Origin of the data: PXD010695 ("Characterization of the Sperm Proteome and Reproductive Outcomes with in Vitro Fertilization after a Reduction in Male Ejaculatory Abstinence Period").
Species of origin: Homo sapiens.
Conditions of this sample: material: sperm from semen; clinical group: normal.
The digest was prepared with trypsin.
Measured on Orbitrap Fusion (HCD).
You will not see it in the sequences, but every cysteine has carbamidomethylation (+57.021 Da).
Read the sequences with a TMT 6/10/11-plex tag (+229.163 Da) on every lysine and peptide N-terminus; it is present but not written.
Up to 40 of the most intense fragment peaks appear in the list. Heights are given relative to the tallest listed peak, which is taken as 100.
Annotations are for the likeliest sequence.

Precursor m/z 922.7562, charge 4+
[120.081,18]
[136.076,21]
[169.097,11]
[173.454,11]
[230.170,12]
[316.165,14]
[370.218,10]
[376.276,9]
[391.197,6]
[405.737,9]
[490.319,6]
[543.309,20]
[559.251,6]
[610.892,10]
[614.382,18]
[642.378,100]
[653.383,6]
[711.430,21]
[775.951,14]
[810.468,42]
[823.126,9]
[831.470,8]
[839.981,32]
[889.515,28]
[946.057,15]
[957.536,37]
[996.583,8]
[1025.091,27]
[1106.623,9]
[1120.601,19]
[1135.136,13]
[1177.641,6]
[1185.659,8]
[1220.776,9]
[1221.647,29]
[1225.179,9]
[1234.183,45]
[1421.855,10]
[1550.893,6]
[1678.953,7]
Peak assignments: 642.38 [b6] | 1234.18 [y19++] | 810.47 [b8] | 957.54 [b9] | 839.98 [y11++] | 1221.65 [b11] | 889.52 [y12++] | 1025.09 [y15++] | 136.08 [Imm-Y] | 711.43 [y9++] | 543.31 [b5] | 1120.60 [b10] | 614.38 [a6] | 120.08 [Imm-F] | 946.06 [y13++] | 316.17 [int PAF] | 775.95 [y10++] | 1135.14 [y17++] | 230.17 [cleaved tag] | 169.10 [int PA] | 610.89 [y6++] | 1421.86 [y9] | 1220.78 [y6] | 1106.62 [y16++] | 823.13 [y19+++] | 1225.18 [y19-H2O++] | 376.28 [y1] | 831.47 [y11-NH3++] | 1185.66 [y18++] | 996.58 [y14++] | 1678.95 [y11] | 490.32 [y2] | 653.38 [y3] | 1550.89 [y10]
Candidate: AGGAGVPAFYTPTGYGTLVQEGGSPIKYNK
Assignment confidence: very high, 99%
Modifications: only the fixed ones | Intensity explained: 93% | Backbone bonds with an ion: 20 of 29 | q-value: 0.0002 | Protein: Succinyl-CoA:3-ketoacid coenzyme A transferase 1, mitochondrial (OXCT1, P55809) | Protein positions: 147-176 | Neutral mass: 3686.996 Da